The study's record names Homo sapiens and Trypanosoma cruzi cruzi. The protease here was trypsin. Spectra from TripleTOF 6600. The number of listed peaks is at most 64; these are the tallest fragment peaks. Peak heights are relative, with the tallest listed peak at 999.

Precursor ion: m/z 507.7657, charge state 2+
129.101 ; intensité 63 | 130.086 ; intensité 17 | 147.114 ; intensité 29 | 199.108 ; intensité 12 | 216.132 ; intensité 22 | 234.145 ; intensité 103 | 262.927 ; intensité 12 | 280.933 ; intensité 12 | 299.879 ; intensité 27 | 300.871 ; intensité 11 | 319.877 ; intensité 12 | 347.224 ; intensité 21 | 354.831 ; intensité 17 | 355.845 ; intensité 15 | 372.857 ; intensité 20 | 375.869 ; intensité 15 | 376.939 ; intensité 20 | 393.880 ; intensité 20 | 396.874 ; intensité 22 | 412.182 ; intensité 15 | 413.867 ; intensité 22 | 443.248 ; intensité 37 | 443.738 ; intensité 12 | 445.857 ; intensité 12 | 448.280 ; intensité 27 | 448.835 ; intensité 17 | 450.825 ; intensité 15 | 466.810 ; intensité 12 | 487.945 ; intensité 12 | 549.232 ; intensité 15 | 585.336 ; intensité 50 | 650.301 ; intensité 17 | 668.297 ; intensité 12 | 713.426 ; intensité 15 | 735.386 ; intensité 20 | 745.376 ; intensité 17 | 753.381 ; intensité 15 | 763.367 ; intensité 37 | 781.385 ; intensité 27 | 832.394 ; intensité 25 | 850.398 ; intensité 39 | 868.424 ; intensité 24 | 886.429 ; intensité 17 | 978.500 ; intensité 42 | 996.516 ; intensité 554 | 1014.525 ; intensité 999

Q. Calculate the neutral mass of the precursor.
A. That works out to 1013.517 Da: (m/z − 1.00728) × 2.

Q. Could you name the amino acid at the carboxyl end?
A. K, lysine.

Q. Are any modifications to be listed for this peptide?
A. No, there is none to report.

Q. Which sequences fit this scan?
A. EGDKHTLSK, secure, 99%

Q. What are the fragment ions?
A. 129.101 = y1-H2O; 130.086 = y1-NH3; 147.114 = y1; 216.132 = y2-H2O; 234.145 = y2; 347.224 = y3; 412.182 = b4-H2O; 443.248 = y8(2+); 448.280 = y4; 549.232 = b5-H2O; 585.336 = y5; 650.301 = b6-H2O; 668.297 = b6; 713.426 = y6; 763.367 = b7-H2O; 781.385 = b7; 850.398 = b8-H2O; 868.424 = b8; 1014.525 = precursor

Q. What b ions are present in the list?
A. b6, b7 and b8.